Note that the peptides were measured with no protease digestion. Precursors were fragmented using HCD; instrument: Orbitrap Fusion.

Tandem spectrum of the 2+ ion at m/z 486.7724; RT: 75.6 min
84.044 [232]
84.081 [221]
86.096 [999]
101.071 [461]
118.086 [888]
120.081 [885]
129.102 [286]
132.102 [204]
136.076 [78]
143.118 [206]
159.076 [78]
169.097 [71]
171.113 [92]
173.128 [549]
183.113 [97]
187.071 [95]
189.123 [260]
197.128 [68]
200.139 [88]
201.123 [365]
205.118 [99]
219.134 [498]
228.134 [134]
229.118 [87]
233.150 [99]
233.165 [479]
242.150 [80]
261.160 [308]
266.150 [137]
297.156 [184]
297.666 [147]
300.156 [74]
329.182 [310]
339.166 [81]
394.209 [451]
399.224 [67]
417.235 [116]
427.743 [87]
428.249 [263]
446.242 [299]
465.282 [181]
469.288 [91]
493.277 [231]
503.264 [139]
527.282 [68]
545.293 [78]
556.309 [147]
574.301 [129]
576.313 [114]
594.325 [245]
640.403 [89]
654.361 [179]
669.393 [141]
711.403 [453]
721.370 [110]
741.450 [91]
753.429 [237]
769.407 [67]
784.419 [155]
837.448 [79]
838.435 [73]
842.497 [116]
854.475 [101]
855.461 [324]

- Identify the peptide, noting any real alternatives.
  * SLQVQLDAV	99%

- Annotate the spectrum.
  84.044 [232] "imm. Q-NH3"
84.081 [221] "?"
86.096 [999] "imm. L/I"
101.071 [461] "imm. Q"
118.086 [888] "y1"
120.081 [885] "?"
129.102 [286] "?"
132.102 [204] "?"
136.076 [78] "?"
143.118 [206] "?"
159.076 [78] "?"
169.097 [71] "?"
171.113 [92] "y2-H2O"
173.128 [549] "a2"
183.113 [97] "b2-H2O"
187.071 [95] "?"
189.123 [260] "y2"
197.128 [68] "?"
200.139 [88] "?"
201.123 [365] "b2"
205.118 [99] "?"
219.134 [498] "?"
228.134 [134] "?"
229.118 [87] "?"
233.150 [99] "?"
233.165 [479] "?"
242.150 [80] "?"
261.160 [308] "?"
266.150 [137] "?"
297.156 [184] "?"
297.666 [147] "?"
300.156 [74] "int(LDA)"
329.182 [310] "b3"
339.166 [81] "?"
394.209 [451] "?"
399.224 [67] "y4-H2O"
417.235 [116] "y4"
427.743 [87] "?"
428.249 [263] "b4"
446.242 [299] "?"
465.282 [181] "?"
469.288 [91] "?"
493.277 [231] "?"
503.264 [139] "?"
527.282 [68] "y5-H2O"
545.293 [78] "y5"
556.309 [147] "b5"
574.301 [129] "?"
576.313 [114] "?"
594.325 [245] "?"
640.403 [89] "?"
654.361 [179] "?"
669.393 [141] "b6"
711.403 [453] "?"
721.370 [110] "?"
741.450 [91] "?"
753.429 [237] "?"
769.407 [67] "?"
784.419 [155] "b7"
837.448 [79] "b8-H2O"
838.435 [73] "b8-NH3"
842.497 [116] "?"
854.475 [101] "?"
855.461 [324] "b8"
Likely interfering peptide: FLPPAQVTV (2+), giving y2 at 219.134; b2 at 261.160; b6 at 654.361; y7 at 711.403; b7 at 753.429; b8 at 854.475